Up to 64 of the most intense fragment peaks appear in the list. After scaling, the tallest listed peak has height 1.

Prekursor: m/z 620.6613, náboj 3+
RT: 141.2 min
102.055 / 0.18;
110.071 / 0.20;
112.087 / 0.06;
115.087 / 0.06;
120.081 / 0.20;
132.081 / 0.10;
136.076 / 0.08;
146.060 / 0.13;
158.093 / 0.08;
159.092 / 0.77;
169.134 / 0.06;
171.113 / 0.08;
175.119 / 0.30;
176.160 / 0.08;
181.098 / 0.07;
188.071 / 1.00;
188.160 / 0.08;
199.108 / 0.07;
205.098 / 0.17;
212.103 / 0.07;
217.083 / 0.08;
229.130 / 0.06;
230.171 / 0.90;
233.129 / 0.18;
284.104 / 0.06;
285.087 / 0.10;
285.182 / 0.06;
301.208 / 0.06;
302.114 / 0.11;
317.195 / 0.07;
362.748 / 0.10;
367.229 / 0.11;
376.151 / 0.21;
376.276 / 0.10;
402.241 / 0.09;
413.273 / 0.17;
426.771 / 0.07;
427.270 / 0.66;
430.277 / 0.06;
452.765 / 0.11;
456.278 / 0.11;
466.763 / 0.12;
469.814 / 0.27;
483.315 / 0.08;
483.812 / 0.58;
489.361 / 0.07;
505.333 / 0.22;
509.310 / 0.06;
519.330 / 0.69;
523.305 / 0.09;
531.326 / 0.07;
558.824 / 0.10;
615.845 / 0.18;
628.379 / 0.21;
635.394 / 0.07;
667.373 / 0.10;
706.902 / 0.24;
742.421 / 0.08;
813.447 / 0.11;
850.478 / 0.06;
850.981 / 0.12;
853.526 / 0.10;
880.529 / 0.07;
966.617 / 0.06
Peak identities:
y1 +W	205.098
b1 +[TMT6plex]-H	367.229
b2^2 +K[TMT6plex]	362.748
b3 +E	853.526
b3^2	427.270
b4 +L	966.617
b4^2	483.812
b5^2 +A	519.330
b8^2 +PYD	706.902
y2-NH3	302.114
int(PYD)	376.151
Imm-E	102.055
Imm-H	110.071
Imm-Y	136.076
Imm-W	159.092
whole tag	230.171
Potential peptides:
  [TMT6plex]-HK[TMT6plex]ELAPYDENW | 99%
PTMs: a TMT 6/10/11-plex tag on the N-terminus and a TMT 6/10/11-plex tag on K2
Formula: C80[13C]8H128N18[15N]2O24
Calculated monoisotopic mass: 1858.9619 Da
Share of listed intensity explained: 47%
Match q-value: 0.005
Organism: Mus musculus

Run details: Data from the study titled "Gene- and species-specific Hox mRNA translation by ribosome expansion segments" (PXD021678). The sample was sourced from Mus musculus. Experimental condition: strain: C3H/10T1/2; material: cell lysate; extract: 4xS1m aptamer RNA pulldown, RNase A eluate. The peptides result from digestion with trypsin. Instrument: LTQ Orbitrap Elite, HCD.